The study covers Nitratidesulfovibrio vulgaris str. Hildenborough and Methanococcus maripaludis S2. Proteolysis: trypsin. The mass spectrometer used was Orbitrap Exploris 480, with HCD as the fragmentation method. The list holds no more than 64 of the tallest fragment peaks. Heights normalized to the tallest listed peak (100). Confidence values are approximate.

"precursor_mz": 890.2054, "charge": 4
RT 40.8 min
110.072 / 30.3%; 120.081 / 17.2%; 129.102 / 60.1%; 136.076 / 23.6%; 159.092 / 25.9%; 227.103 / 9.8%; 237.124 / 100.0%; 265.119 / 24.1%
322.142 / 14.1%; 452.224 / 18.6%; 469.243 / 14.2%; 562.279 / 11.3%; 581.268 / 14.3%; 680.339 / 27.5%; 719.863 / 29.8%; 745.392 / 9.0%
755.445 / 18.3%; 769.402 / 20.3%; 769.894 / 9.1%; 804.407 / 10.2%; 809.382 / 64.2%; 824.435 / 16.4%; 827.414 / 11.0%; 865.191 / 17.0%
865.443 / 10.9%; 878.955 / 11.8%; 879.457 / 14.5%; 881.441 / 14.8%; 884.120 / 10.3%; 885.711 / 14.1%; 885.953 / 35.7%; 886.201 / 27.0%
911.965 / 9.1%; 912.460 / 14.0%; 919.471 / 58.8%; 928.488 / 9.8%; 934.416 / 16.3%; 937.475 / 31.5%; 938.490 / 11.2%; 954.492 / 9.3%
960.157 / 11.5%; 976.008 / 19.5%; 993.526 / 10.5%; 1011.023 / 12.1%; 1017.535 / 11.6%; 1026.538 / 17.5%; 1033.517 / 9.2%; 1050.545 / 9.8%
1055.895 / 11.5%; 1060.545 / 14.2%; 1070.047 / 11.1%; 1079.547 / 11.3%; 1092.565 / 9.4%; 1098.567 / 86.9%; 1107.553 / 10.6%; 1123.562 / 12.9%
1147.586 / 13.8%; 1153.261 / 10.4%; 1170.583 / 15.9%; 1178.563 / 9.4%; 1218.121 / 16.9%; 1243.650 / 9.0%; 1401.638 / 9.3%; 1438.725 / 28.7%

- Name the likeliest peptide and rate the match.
  TYGADALRLWASNSTIGKDVPFAWKEVEYGGR 0.99

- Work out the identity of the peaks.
  452.224: y4 | 581.268: y5 | 680.339: y6 | 809.382: y7 | 937.475: y8 | 469.243: y8 2+ | 1123.562: y9 | 562.279: y9 2+ | 1438.725: y12 | 719.863: y12 2+ | 769.402: y13 2+ | 919.471: y16 2+ | 976.008: y17 2+ | 1026.538: y18 2+ | 1070.047: y19 2+ | 1170.583: y21 2+ | 1017.535: y27 3+ | 1055.895: y28 3+ | 1079.547: y29 3+ | 1098.567: y30 3+ | 265.119: b2 | 322.142: b3 | 1147.586: b10 | 804.407: b15 2+ | 1011.023: b19 2+ | 1060.545: b20 2+ | 1218.121: b23 2+ | 960.157: b26 3+ | 237.124: a2 | 885.711: precursor-H2O 4+ | 885.953: precursor-NH3 4+ | 120.081: Imm-F | 136.076: Imm-Y | 159.092: Imm-W | 886.201: precursor-NH3 4+ M+1

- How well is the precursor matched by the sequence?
  The error is +5.2 ppm relative to the theoretical m/z of 890.2008.

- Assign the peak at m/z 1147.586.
  At m/z 1147.586 the ion is b10, which denotes the first 10 residues (TYGADALRLW), charge 1+.

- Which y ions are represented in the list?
  y4, y5, y6, y7, y8, y9, y12, y13, y16, y17, y18, y19, y21, y27, y28, y29 and y30.

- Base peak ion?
  The peak at m/z 237.124 comes from a2, that is, the first 2 residues (TY), charge 1+, minus CO.